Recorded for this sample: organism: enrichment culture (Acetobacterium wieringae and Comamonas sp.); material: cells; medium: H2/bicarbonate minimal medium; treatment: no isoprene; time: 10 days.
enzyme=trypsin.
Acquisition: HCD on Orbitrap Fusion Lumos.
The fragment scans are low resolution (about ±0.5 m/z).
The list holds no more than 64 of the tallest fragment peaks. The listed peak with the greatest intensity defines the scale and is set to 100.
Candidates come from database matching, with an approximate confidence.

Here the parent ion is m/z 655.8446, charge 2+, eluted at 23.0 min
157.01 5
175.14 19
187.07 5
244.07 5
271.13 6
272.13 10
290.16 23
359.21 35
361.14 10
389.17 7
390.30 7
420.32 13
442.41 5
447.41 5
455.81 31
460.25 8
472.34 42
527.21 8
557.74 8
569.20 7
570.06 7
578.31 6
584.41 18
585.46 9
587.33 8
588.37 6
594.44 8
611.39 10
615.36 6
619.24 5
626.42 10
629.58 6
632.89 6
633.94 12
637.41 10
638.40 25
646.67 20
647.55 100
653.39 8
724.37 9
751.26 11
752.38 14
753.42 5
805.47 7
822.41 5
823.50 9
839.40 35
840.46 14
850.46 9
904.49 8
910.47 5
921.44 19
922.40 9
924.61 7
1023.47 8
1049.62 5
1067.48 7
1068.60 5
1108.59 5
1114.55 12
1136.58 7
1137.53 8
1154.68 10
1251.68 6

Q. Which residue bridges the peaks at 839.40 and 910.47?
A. The step is 71.07; alanine (A) has residue mass 71.04 and matches it.

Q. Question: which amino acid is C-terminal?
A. R, arginine.

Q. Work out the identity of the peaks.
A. y1 +R at 175.14, y4 +AII at 472.34, y8 at 924.61, y9^2+ +E at 527.21, y10 +T at 1154.68, b7 at 839.40, b7^2+ at 420.32, b8 +A at 910.47, b8^2+ at 455.81, b9 +I at 1023.47, y1-H2O at 157.01, y2-NH3 at 271.13, y10-NH3 at 1137.53, b7-NH3 at 822.41, a3 at 359.21, a10 at 1108.59, b6 or y6 at 724.37, prec-H2O^2+ at 646.67, b7 M+1 at 840.46

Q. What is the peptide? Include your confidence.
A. RTEAEHDAIIR (secure, 99%)